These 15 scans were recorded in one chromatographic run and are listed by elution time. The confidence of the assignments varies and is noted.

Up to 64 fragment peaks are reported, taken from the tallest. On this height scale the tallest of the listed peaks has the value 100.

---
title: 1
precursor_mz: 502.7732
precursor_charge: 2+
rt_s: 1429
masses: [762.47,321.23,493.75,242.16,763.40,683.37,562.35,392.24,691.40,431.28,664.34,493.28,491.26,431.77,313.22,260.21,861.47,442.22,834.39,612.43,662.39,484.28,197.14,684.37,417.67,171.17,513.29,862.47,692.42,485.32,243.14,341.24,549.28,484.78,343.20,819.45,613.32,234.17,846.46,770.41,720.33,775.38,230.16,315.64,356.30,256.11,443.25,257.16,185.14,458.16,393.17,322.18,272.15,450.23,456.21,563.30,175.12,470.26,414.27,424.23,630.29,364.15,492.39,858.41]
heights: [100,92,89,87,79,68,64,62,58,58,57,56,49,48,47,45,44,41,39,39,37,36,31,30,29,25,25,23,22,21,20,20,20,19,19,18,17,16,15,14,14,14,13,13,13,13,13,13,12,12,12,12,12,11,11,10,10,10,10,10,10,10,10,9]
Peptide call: AAVAEAVASSK isolated at M+1 (0.99)
Molecular formula: C42H74N12O16 | Theoretical neutral mass: 1002.5346 Da | Backbone bonds with an ion: 8 of 10 | Stretches of unproven order: S10-K11
Fragment assignments: 234.17 [y2], 321.23 [y3], 392.24 [y4], 491.26 [y5], 562.35 [y6], 691.40 [y7], 762.47 [y8], 861.47 [y9], 431.28 [y9^2+], 242.16 [b3], 313.22 [b4], 442.22 [b5], 513.29 [b6], 612.43 [b7], 683.37 [b8], 770.41 [b9], 424.23 [b5-H2O], 414.27 [a5], 493.28 [parent-H2O^2+], 393.17 [y4 13C], 443.25 [b5 13C], 492.39 [y5 13C], 563.30 [y6 13C], 613.32 [b7 13C], 684.37 [b8 13C], 692.42 [y7 13C], 862.47 [y9 13C]

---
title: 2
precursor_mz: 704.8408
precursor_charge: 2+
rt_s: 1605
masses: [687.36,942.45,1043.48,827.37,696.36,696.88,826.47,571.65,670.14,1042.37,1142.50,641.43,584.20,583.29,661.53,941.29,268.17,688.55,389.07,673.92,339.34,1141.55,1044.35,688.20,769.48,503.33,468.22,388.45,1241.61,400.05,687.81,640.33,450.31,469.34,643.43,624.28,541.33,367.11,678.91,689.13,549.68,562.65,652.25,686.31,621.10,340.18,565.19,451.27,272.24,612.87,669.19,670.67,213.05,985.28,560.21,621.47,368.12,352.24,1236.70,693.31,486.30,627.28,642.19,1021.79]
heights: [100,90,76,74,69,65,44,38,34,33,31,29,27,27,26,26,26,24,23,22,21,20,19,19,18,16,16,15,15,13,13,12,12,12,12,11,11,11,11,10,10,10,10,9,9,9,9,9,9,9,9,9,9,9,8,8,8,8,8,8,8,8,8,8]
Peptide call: APVVTN[Deamidated]GEHDVNR (0.98)
Molecular formula: C58H93N19O22 | Theoretical neutral mass: 1407.6743 Da | Backbone bonds with an ion: 7 of 12 | Stretches of unproven order: A1-P2, G7-H9, V11-R13
Fragment assignments: 388.45 [y3], 503.33 [y4], 826.47 [y7], 941.29 [y8], 1042.37 [y9], 1141.55 [y10], 571.65 [y10^2+], 621.10 [y11^2+], 268.17 [b3], 367.11 [b4], 468.22 [b5], 583.29 [b6], 272.24 [y2-NH3], 486.30 [y4-NH3], 450.31 [b5-H2O], 565.19 [b6-H2O], 339.34 [a4], 640.33 [y5 or b7], 769.48 [b8 or y6]

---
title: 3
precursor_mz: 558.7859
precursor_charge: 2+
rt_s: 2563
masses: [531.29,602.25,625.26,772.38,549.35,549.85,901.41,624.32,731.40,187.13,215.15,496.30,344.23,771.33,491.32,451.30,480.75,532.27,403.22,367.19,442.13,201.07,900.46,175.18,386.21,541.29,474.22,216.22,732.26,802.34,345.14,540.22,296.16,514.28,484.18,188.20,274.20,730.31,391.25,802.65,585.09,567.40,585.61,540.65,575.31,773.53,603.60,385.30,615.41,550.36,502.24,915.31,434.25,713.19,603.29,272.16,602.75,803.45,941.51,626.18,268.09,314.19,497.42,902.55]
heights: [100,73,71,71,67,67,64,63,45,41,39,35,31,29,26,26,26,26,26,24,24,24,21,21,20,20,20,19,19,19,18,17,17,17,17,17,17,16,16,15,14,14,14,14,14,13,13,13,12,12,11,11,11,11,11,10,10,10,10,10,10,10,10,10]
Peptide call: EALAEAGAEVR isolated at M+1 (0.99)
Molecular formula: C46H78N14O18 | Theoretical neutral mass: 1114.5619 Da | Backbone bonds with an ion: 9 of 10 | Stretches of unproven order: E1-A2
Fragment assignments: 175.18 [y1], 274.20 [y2], 403.22 [y3], 474.22 [y4], 531.29 [y5], 602.25 [y6], 731.40 [y7], 802.34 [y8], 201.07 [b2], 314.19 [b3], 385.30 [b4], 514.28 [b5], 941.51 [b10], 386.21 [y3-NH3], 296.16 [b3-H2O], 367.19 [b4-H2O], 496.30 [b5-H2O], 624.32 [b7-H2O], 549.35 [parent-H2O^2+], 497.42 [b5-H2O 13C], 532.27 [y5 13C], 732.26 [y7 13C]

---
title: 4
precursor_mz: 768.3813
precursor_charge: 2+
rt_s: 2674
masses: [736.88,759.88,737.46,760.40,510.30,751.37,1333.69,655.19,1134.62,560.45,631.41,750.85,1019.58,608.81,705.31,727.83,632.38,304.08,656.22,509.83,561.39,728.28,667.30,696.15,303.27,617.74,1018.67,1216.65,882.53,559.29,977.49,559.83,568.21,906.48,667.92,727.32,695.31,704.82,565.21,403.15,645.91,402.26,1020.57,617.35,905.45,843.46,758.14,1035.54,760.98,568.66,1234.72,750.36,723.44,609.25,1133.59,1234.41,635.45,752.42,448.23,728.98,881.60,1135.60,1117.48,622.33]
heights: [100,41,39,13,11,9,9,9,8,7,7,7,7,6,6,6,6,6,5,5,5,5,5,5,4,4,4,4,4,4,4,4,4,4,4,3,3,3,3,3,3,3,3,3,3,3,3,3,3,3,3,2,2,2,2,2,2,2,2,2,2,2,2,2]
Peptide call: [Formyl]-M[Oxidation]AGVDHIHAGTVVGK (0.85)
Molecular formula: C65H106N20O21S | Theoretical neutral mass: 1534.7562 Da | Backbone bonds with an ion: 8 of 14 | Stretches of unproven order: M1-G3, I7-H8, G10-T11, V13-K15
Fragment assignments: 303.27 [y3], 402.26 [y4], 560.45 [y6], 631.41 [y7], 881.60 [y9], 1018.67 [y10], 1133.59 [y11], 304.08 [b3], 403.15 [b4], 655.19 [b6], 905.45 [b8], 1134.62 [b11], 751.37 [y8-NH3 or b7-NH3], 759.88 [parent-H2O^2+], 1135.60 [b11 13C]

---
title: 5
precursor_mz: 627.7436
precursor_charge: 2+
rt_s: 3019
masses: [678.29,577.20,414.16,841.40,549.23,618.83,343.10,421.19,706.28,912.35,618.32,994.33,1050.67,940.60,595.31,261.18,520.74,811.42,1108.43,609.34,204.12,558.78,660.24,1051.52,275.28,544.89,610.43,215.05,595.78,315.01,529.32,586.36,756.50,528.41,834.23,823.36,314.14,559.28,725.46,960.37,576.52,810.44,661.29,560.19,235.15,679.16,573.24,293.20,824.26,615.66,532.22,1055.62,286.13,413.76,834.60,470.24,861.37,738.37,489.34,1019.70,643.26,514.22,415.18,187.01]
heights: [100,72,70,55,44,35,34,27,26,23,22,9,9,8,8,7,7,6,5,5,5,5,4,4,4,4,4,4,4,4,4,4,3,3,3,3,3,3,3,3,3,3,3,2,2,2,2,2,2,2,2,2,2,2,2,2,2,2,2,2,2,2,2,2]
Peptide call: C[Pyro-carbamidomethyl]AQAYEQC[Carbamidomethyl]GGK (0.70)
Fragment assignments: 204.12 [y2], 261.18 [y3], 421.19 [y4], 549.23 [y5], 275.28 [y5^2+], 678.29 [y6], 841.40 [y7], 912.35 [y8], 520.74 [y9^2+], 215.05 [b2], 343.10 [b3], 414.16 [b4], 577.20 [b5], 706.28 [b6], 834.23 [b7], 994.33 [b8], 1108.43 [b10], 532.22 [y5-NH3], 660.24 [y6-H2O], 823.36 [y7-H2O], 559.28 [b5-H2O], 618.83 [parent-H2O^2+], 415.18 [b4 13C], 679.16 [y6 13C]

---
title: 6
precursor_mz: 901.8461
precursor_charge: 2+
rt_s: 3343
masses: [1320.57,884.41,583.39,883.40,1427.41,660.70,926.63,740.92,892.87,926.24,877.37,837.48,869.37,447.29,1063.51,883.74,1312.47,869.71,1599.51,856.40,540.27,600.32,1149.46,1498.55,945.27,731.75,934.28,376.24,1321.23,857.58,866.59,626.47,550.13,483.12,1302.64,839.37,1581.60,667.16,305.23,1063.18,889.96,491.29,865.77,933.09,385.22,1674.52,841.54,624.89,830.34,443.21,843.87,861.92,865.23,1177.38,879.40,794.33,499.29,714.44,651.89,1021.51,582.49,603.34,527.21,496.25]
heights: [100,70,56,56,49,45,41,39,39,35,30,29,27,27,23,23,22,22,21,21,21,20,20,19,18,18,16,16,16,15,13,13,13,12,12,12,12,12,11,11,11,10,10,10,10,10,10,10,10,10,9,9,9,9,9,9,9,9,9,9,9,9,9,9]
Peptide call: [Formyl]-YMC[Carbamidomethyl]PC[Carbamidomethyl]HGSQYDATGK (0.90)
Molecular formula: C74H107N21O26S3 | Theoretical neutral mass: 1801.6858 Da | Backbone bonds with an ion: 11 of 14 | Stretches of unproven order: Y1-M2, P4-C5, G14-K15
Fragment assignments: 305.23 [y3], 376.24 [y4], 491.29 [y5], 869.37 [y8], 926.63 [y9], 1063.51 [y10], 1320.57 [y12], 660.70 [y12^2+], 740.92 [y13^2+], 483.12 [b3], 877.37 [b6], 934.28 [b7], 1021.51 [b8], 1149.46 [b9], 1312.47 [b10], 1427.41 [b11], 714.44 [b11^2+], 1498.55 [b12], 1599.51 [b13], 1302.64 [y12-H2O], 1581.60 [b13-H2O], 892.87 [parent-H2O^2+]

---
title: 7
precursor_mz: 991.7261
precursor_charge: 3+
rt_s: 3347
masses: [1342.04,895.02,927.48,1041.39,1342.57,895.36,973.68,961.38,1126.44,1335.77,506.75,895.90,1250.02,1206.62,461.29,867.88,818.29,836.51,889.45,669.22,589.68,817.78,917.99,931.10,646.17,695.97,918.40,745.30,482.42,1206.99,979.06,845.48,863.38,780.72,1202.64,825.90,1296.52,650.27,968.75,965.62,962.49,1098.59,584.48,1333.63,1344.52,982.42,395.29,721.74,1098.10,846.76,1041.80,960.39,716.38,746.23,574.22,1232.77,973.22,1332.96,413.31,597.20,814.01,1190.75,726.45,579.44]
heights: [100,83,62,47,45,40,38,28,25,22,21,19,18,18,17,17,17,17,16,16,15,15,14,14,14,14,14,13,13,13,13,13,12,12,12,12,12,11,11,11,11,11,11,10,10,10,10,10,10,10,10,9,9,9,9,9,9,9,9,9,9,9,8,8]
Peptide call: EC[Carbamidomethyl]PSSC[Carbamidomethyl]GLC[Carbamidomethyl]STVC[Carbamidomethyl]QDHEESC[Carbamidomethyl]KGWAK isolated at M+1 (0.99)
Molecular formula: C117H182N36O45S5 | Theoretical neutral mass: 2971.1663 Da | Backbone bonds with an ion: 13 of 24 | Stretches of unproven order: E1-C2, P3-S4, T11-V12, C13-Q14, D15-E17, S19-K21, G22-K25
Fragment assignments: 461.29 [y4], 836.51 [y7], 965.62 [y8], 817.78 [y13^2+], 917.99 [y15^2+], 961.38 [y16^2+], 1041.39 [y17^2+], 1098.10 [y18^2+], 1126.44 [y19^2+], 1206.62 [y20^2+], 1250.02 [y21^2+], 1342.04 [y23^2+], 895.02 [y23^3+], 814.01 [b14^2+], 931.10 [b16-H2O^2+]

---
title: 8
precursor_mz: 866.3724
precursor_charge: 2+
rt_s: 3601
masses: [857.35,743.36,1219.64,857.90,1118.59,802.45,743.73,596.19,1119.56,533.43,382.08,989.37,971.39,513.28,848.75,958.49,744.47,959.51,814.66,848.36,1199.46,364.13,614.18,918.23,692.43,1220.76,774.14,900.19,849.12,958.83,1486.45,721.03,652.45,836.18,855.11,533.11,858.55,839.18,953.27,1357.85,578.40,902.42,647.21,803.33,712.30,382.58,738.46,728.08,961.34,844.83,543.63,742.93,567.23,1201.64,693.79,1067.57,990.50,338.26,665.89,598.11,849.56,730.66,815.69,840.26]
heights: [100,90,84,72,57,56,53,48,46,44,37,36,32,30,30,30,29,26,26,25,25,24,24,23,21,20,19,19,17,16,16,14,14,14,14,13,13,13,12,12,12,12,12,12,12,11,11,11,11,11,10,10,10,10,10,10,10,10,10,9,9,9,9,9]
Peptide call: C[Pyro-carbamidomethyl]HTMTC[Carbamidomethyl]GSAPISAEVK (0.70)
Fragment assignments: 533.43 [y5], 743.36 [y7], 814.66 [y8], 958.49 [y10], 1118.59 [y11], 1219.64 [y12], 382.08 [b3], 513.28 [b4], 614.18 [b5], 774.14 [b6], 918.23 [b8], 989.37 [b9], 1199.46 [b11], 1486.45 [b14], 1201.64 [y12-H2O], 364.13 [b3-H2O], 596.19 [b5-H2O], 900.19 [b8-H2O], 971.39 [b9-H2O], 857.35 [parent-H2O^2+], 815.69 [y8 13C], 990.50 [b9 13C], 1119.56 [y11 13C], 1220.76 [y12 13C]

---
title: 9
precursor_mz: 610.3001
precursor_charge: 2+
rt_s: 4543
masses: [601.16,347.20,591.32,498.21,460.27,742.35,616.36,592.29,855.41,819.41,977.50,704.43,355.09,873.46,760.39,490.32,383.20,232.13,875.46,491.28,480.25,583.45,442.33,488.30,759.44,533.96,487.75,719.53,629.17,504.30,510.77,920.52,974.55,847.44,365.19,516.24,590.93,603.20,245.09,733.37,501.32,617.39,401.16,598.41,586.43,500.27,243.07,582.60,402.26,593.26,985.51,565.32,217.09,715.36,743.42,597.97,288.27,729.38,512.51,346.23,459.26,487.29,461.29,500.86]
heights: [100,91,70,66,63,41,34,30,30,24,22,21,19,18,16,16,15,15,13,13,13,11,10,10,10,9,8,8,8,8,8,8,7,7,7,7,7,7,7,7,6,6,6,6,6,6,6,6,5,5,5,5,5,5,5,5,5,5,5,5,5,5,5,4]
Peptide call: ELGTDIMIN[Deamidated]GR (0.98)
Molecular formula: C50H86N14O19S | Theoretical neutral mass: 1218.5914 Da | Backbone bonds with an ion: 8 of 10 | Stretches of unproven order: E1-L2, G10-R11
Fragment assignments: 232.13 [y2], 347.20 [y3], 460.27 [y4], 591.32 [y5], 704.43 [y6], 819.41 [y7], 920.52 [y8], 977.50 [y9], 243.07 [b2], 401.16 [b4], 516.24 [b5], 760.39 [b7], 873.46 [b8], 442.33 [y4-H2O], 480.25 [y9-H2O^2+], 383.20 [b4-H2O], 498.21 [b5-H2O], 742.35 [b7-H2O], 855.41 [b8-H2O], 488.30 [a5], 601.16 [parent-H2O^2+], 461.29 [y4 13C], 592.29 [y5 13C], 743.42 [b7-H2O 13C]

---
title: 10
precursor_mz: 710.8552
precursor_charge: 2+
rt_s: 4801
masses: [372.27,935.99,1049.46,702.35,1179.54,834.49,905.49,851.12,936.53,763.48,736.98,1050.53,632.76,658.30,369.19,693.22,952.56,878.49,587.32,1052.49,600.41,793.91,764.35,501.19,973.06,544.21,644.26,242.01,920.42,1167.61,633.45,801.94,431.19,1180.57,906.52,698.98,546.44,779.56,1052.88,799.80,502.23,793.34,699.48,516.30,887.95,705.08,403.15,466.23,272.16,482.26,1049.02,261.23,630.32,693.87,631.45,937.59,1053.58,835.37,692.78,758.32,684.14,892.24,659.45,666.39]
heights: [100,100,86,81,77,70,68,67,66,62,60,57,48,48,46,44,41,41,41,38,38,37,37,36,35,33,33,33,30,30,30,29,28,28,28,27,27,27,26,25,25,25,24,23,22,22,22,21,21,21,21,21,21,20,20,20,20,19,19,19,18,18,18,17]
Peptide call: [Formyl]-KPDFAAYVEPQK (0.85)
Molecular formula: C66H97N15O20 | Theoretical neutral mass: 1419.7034 Da | Backbone bonds with an ion: 9 of 11 | Stretches of unproven order: P10-K12
Fragment assignments: 372.27 [y3], 501.19 [y4], 600.41 [y5], 763.48 [y6], 834.49 [y7], 905.49 [y8], 1052.49 [y9], 1167.61 [y10], 632.76 [y11^2+], 369.19 [b3], 516.30 [b4], 587.32 [b5], 658.30 [b6], 920.42 [b8], 1049.46 [b9], 630.32 [a6], 659.45 [b6 13C], 764.35 [y6 13C], 835.37 [y7 13C], 906.52 [y8 13C], 1050.53 [b9 13C]

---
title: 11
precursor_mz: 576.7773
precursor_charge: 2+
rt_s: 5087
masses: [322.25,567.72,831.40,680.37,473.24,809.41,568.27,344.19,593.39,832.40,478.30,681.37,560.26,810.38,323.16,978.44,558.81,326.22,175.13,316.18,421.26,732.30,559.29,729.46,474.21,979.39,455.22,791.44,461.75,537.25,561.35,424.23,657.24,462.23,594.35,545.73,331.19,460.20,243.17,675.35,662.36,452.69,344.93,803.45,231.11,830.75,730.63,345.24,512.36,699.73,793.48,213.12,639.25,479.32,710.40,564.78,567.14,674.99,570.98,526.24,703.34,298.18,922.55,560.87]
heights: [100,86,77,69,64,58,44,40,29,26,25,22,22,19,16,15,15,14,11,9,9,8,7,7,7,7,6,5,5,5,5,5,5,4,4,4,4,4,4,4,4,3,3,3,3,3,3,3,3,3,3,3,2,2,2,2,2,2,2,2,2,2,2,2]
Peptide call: [Formyl]-TTLESDGVFR (0.90)
Molecular formula: C49H77N13O19 | Theoretical neutral mass: 1151.5459 Da | Backbone bonds with an ion: 9 of 9 | Stretches of unproven order: none
Fragment assignments: 175.13 [y1], 322.25 [y2], 421.26 [y3], 478.30 [y4], 593.39 [y5], 680.37 [y6], 809.41 [y7], 922.55 [y8], 461.75 [y8^2+], 512.36 [y9^2+], 231.11 [b2], 344.19 [b3], 473.24 [b4], 560.26 [b5], 675.35 [b6], 732.30 [b7], 831.40 [b8], 978.44 [b9], 460.20 [y4-H2O], 662.36 [y6-H2O], 791.44 [y7-H2O], 213.12 [b2-H2O], 326.22 [b3-H2O], 455.22 [b4-H2O], 657.24 [b6-H2O], 316.18 [a3], 567.72 [parent-H2O^2+], 474.21 [b4 13C], 479.32 [y4 13C], 594.35 [y5 13C], 681.37 [y6 13C], 810.38 [y7 13C], 832.40 [b8 13C], 979.39 [b9 13C]

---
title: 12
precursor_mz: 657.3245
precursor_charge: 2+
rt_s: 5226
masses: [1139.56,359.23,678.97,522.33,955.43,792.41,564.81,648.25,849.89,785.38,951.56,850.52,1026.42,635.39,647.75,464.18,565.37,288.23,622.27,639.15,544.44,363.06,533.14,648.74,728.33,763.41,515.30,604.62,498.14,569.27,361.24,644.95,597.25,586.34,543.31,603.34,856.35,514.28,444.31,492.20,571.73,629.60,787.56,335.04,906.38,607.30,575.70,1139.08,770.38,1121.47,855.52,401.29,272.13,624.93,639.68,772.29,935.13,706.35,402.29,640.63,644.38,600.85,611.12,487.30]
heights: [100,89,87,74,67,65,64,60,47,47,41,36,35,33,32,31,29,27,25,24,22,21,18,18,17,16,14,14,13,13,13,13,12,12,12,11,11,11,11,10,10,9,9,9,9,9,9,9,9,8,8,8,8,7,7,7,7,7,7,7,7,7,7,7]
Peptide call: [Formyl]-GGGYTSQIYAIR (0.90)
Molecular formula: C58H88N16O19 | Theoretical neutral mass: 1312.6412 Da | Backbone bonds with an ion: 9 of 11 | Stretches of unproven order: G1-G2, G3-Y4
Fragment assignments: 288.23 [y2], 359.23 [y3], 522.33 [y4], 635.39 [y5], 763.41 [y6], 850.52 [y7], 951.56 [y8], 586.34 [y10^2+], 363.06 [b4], 464.18 [b5], 792.41 [b8], 955.43 [b9], 1026.42 [b10], 1139.56 [b11], 533.14 [b6-H2O], 1121.47 [b11-H2O], 648.25 [parent-H2O^2+]

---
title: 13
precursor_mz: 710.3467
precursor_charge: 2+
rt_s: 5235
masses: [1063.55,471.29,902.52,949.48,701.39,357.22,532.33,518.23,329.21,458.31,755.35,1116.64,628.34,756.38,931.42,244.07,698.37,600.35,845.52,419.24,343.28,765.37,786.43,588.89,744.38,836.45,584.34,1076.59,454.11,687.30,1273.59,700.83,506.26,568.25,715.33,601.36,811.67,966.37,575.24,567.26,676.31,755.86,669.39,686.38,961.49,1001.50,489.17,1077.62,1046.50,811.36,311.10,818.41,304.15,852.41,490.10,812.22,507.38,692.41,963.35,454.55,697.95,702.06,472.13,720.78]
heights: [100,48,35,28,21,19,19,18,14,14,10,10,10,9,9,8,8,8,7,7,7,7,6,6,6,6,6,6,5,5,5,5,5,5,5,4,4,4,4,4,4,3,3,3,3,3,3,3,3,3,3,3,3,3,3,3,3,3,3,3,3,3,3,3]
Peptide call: N[Deamidated]GALPNSPTLC[Carbamidomethyl]FK (0.95)
Molecular formula: C62H98N16O20S | Theoretical neutral mass: 1418.6864 Da | Backbone bonds with an ion: 6 of 12 | Stretches of unproven order: N1-A3, P5-N6, P8-T9, L10-F12
Fragment assignments: 567.26 [y4], 765.37 [y6], 852.41 [y7], 1063.55 [y9], 532.33 [y9^2+], 588.89 [y10^2+], 244.07 [b3], 357.22 [b4], 568.25 [b6], 1273.59 [b12], 1046.50 [y9-NH3], 836.45 [b9-NH3], 329.21 [a4], 949.48 [b10-NH3 or y8-NH3], 701.39 [parent-H2O^2+]

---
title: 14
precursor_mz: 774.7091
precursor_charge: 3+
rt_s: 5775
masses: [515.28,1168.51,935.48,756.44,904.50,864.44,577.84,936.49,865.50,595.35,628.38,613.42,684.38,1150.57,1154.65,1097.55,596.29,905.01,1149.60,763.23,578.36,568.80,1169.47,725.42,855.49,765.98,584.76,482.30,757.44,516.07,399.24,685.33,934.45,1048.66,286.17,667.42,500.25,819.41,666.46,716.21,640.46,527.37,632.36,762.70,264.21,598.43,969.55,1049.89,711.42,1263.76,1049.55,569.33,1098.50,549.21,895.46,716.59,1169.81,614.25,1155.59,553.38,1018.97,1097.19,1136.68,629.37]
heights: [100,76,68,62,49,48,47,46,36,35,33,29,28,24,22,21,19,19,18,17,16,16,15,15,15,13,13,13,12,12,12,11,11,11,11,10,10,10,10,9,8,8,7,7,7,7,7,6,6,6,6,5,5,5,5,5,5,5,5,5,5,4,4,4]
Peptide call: [Formyl]-FTEKDGIDYAPTTVQLPGGER (0.35)
Fragment assignments: 515.28 [y5], 628.38 [y6], 756.44 [y7], 855.49 [y8], 1154.65 [y11], 577.84 [y11^2+], 613.42 [y12^2+], 819.41 [b7], 934.45 [b8], 1097.55 [b9], 549.21 [b9^2+], 1168.51 [b10], 584.76 [b10^2+], 904.50 [b16^2+], 286.17 [y2-H2O], 1136.68 [y11-H2O], 568.80 [y11-H2O^2+], 632.36 [b5-NH3], 1150.57 [b10-H2O], 725.42 [b13-H2O^2+], 629.37 [y6 13C], 757.44 [y7 13C], 1098.50 [b9 13C], 1155.59 [y11 13C], 1169.47 [b10 13C]

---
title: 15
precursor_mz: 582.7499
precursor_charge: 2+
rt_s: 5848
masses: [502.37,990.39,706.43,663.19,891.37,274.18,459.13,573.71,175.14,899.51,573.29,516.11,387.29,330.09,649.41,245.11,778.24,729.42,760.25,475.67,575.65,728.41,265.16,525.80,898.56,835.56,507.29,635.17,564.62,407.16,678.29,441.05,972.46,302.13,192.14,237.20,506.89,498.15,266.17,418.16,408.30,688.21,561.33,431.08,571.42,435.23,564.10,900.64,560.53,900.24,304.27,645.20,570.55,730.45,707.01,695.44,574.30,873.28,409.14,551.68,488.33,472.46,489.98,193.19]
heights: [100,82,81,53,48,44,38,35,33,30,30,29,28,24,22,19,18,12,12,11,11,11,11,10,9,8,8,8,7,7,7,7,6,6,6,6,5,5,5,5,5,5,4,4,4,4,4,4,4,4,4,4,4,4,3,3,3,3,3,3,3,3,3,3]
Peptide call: C[Pyro-carbamidomethyl]ADEGFDLVR (0.70)
Fragment assignments: 175.14 [y1], 274.18 [y2], 387.29 [y3], 502.37 [y4], 649.41 [y5], 706.43 [y6], 835.56 [y7], 475.67 [y8^2+], 330.09 [b3], 459.13 [b4], 516.11 [b5], 663.19 [b6], 778.24 [b7], 891.37 [b8], 990.39 [b9], 441.05 [b4-H2O], 498.15 [b5-H2O], 645.20 [b6-H2O], 760.25 [b7-H2O], 873.28 [b8-H2O], 972.46 [b9-H2O], 302.13 [a3], 431.08 [a4], 573.71 [parent-H2O^2+]

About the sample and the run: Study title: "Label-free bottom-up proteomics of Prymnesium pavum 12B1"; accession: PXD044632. Biological source: Prymnesium parvum. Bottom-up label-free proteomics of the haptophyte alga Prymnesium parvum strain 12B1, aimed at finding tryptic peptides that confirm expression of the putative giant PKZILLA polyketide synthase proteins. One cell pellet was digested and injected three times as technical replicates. Conditions of this sample: strain: 12B1; material: lyophilized cell pellet; extract: tryptic peptides (urea/SDS lysate). Enzyme: trypsin. Instrument = Orbitrap Fusion; fragmentation = CID. Fragments were measured at unit resolution, so match them within 0.5 m/z.